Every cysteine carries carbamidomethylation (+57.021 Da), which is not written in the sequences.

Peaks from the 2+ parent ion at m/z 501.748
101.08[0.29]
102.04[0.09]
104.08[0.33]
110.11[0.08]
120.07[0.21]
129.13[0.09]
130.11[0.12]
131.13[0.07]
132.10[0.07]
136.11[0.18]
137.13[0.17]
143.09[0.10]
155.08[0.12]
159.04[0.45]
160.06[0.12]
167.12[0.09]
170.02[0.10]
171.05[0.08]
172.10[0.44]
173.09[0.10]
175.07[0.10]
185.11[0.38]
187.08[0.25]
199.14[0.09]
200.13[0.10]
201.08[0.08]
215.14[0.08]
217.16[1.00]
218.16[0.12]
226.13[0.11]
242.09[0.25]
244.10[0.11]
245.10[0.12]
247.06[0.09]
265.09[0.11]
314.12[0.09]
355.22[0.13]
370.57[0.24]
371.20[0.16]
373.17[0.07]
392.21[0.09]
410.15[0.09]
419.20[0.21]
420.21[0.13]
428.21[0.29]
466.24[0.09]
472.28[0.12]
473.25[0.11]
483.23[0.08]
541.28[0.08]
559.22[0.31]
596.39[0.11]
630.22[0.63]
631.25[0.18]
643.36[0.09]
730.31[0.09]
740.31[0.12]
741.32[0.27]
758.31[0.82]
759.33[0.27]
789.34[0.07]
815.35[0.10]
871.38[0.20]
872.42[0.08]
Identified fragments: 185.11 y1, 371.20 y2, 428.21 y3, 559.22 y4, 630.22 y5, 758.31 y6, 871.38 y7, 245.10 b2, 373.17 b3, 167.12 y1-H2O, 410.15 y3-H2O, 541.28 y4-H2O, 741.32 y6-NH3, 355.22 b3-H2O, 217.16 a2, 159.04 imm W, 631.25 y5 M+1, 759.33 y6 M+1, 872.42 y7 M+1
Proposed peptide: MLQAMGWR(+10.01)
Chance of being right: 0.99
Molecular formula: C37[13C]6H69N9[15N]4O10S2; Monoisotopic mass: 1001.4814 Da; Intensity explained: 48%; Cleavages seen: 7 of 7; Source protein: RNA-binding protein 5 (RBM5, P52756); Protein positions: 750-757; Taxon: Homo sapiens; Precursor neutral mass: 1001.481 Da; Residues whose order the peaks leave open: none

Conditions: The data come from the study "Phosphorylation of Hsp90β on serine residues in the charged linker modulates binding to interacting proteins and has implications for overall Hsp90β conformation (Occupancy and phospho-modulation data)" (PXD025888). Sample origin: Homo sapiens. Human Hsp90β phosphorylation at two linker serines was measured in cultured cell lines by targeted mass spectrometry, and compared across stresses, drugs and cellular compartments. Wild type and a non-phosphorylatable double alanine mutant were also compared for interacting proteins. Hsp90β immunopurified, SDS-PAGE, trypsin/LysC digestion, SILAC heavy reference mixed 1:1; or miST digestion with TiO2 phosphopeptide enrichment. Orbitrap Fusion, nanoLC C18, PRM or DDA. Spectra were acquired on Orbitrap Fusion. Fragment masses are of low resolution, good to about 0.5 m/z.